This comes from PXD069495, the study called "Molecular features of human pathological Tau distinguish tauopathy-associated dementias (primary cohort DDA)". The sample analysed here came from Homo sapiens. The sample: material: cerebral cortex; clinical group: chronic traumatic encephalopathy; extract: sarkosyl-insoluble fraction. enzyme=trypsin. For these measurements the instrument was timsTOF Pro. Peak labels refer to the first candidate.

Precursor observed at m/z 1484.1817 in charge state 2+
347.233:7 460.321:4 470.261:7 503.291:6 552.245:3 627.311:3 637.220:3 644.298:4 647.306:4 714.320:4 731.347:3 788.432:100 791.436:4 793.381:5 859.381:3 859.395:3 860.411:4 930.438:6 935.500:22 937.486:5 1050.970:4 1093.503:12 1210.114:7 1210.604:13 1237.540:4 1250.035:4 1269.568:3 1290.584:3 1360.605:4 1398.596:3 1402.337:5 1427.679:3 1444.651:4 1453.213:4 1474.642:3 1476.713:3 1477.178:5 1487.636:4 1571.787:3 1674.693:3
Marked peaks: {"y3 +SLK": 347.233, "y4 +I": 460.321, "y7 +PGC(pam)": 788.432, "y8 +F": 935.500, "b4": 470.261, "b5 +C(pam)": 644.298, "b6 +S": 731.347, "b8 +GA": 859.395, "b9 +A": 930.438, "b10 +Y": 1093.503, "b6-NH3": 714.320}
Best candidate: VEQLC(pam)SGAAYC(pam)QFMDMLFPGC(pam)ISLK, 0.90
Calculated mass: 2966.3509 Da
Matched intensity: 58%
Protein: Microtubule-associated protein RP/EB family member 2 (MAPRE2, Q15555)
Position in protein: 78-102
Organism: Homo sapiens
Precursor neutral mass: 2966.349 Da
Stretches of unproven order: V1-L4, G7-A8, C11-L17, P19-C21, S23-K25